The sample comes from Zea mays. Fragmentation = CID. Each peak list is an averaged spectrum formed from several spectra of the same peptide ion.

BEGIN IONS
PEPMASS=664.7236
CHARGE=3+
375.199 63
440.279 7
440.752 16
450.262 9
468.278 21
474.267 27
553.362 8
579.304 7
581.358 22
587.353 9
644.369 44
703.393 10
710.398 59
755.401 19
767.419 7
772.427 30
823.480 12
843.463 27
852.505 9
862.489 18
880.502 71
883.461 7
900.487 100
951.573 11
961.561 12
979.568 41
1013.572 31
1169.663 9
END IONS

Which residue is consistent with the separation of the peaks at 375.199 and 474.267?
The step is 99.068; valine (V) has residue mass 99.068 and matches it.

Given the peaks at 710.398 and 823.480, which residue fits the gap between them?
The residue matching the gap of 113.082 is leucine or isoleucine (L/I), residue mass 113.084.

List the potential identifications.
PSIGLLELGVLGAQGIVPMK
Conf.: very high, 99%

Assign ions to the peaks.
m/z 375.199: y3
m/z 440.279: a5
m/z 450.262: b5-18
m/z 468.278: b5
m/z 474.267: y4
m/z 553.362: a6
m/z 581.358: b6
m/z 587.353: y5
m/z 644.369: y6
m/z 710.398: b7
m/z 755.401: y7-17
m/z 772.427: y7
m/z 823.480: b8
m/z 843.463: y8
m/z 852.505: a9
m/z 862.489: b9-18
m/z 880.502: b9
m/z 883.461: y9-17
m/z 900.487: y9
m/z 951.573: a10
m/z 961.561: b10-18
m/z 979.568: b10
m/z 1013.572: y10
m/z 1169.663: y12

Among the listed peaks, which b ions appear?
b5, b6, b7, b8, b9 and b10.